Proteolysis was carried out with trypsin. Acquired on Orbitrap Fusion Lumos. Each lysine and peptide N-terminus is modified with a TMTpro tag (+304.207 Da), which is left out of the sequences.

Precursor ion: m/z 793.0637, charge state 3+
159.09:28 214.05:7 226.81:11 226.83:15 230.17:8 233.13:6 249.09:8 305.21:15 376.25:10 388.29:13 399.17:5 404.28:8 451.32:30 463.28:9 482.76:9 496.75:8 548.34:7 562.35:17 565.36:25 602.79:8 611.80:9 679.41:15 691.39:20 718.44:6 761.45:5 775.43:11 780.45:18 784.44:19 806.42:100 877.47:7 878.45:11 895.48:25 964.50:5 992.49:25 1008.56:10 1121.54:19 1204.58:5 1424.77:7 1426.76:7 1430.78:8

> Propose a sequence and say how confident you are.
ASVEDWETM(ox)IDTNNK
Probability correct: 99%

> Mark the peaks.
{"Imm-W": 159.09, "int. TM(ox)": 249.09, "tag ion": 305.21, "b1": 376.25, "y1": 451.32, "b2": 463.28, "y2-NH3": 548.34, "b3": 562.35, "y2": 565.36, "y3": 679.41, "b4": 691.39, "y4": 780.45, "b5": 806.42, "y5-H2O": 877.47, "y5-NH3": 878.45, "y5": 895.48, "a6": 964.50, "b6": 992.49, "y6": 1008.56, "b7": 1121.54, "b8-H2O": 1204.58}

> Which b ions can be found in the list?
b1, b2, b3, b4, b5, b6 and b7.